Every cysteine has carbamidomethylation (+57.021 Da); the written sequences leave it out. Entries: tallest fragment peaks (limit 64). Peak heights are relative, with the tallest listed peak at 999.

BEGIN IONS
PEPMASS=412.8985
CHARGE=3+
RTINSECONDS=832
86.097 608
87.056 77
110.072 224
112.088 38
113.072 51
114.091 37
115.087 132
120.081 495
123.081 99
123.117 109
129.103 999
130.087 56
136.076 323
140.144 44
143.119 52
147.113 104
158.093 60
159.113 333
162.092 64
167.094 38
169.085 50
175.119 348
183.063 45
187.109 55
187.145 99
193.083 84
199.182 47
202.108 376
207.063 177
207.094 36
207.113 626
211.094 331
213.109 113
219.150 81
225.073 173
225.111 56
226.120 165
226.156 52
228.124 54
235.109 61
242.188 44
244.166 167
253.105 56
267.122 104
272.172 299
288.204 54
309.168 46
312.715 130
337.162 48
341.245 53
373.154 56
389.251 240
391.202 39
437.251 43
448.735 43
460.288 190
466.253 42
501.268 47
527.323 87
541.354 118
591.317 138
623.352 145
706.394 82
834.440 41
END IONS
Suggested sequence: LKPQM(ox)YATIR
Match confidence: 99%
Alternatives: none found
Mods: oxidation on M5 | Elemental formula: C55H93N15O15S | Theoretical neutral mass: 1235.6696 Da | Error: +3.3 ppm | Matched intensity: 24% | Backbone bonds with an ion: 6 of 9 | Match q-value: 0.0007 | From protein: Putative Heavy metal efflux system, membrane fusion protein (NITMOv2_2615, A0A0K2GDK0) | Location: 354-363 | Organism: Nitrospira moscoviensis | Measured neutral mass: 1235.674 Da | Order taken from the database: L1-K2, P3-M5
Assigned peaks: 86.10 is immonium L/I, 112.09 is immonium R-NH3, 136.08 is immonium Y, 158.09 is y1-NH3, 175.12 is y1, 242.19 is b2, 288.20 is y2, 373.15 is int. PQM(ox), 389.25 is y3, 460.29 is y4, 623.35 is y5, 706.39 is y6-CH4SO

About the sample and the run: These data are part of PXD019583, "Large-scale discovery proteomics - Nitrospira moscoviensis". The sample was obtained from Nitrospira moscoviensis. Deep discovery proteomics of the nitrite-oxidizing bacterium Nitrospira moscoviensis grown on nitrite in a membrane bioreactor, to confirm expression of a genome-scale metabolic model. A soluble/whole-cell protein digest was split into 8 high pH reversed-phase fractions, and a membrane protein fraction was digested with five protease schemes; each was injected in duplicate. The digestion used trypsin. Run on Q Exactive.